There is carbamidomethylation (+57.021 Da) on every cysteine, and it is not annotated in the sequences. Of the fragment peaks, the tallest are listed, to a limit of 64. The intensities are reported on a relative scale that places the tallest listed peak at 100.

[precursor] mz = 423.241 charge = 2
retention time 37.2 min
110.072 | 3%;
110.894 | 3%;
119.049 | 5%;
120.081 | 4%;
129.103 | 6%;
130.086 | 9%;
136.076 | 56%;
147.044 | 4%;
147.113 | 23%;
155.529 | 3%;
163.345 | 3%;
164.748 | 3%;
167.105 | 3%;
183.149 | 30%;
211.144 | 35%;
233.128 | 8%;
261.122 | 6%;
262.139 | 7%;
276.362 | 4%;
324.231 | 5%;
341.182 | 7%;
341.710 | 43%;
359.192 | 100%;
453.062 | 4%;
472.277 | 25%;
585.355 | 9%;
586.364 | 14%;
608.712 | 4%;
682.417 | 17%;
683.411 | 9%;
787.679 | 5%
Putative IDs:
  YPLIPDK | 0.99
Modifications: none
Molecular formula: C41H64N8O11
Share of listed intensity explained: 84%
Cleavages seen: 6 of 6
Organism: Homo sapiens
Fragment matches: y3+ = 359.192, imm(Y) = 136.076, y6++ = 341.710, internal PL = 211.144, internal PL-CO = 183.149, y4+ = 472.277, y1+ = 147.113, y6+ = 682.417, y1-NH3+ = 130.086, y5+ = 585.355, a2+ = 233.128, y3-H2O+ = 341.182, y2+ = 262.139, y1-H2O+ = 129.103, b2+ = 261.122

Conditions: The biological source of the sample is Homo sapiens. The peptides result from digestion with trypsin. Spectra were acquired by HCD fragmentation.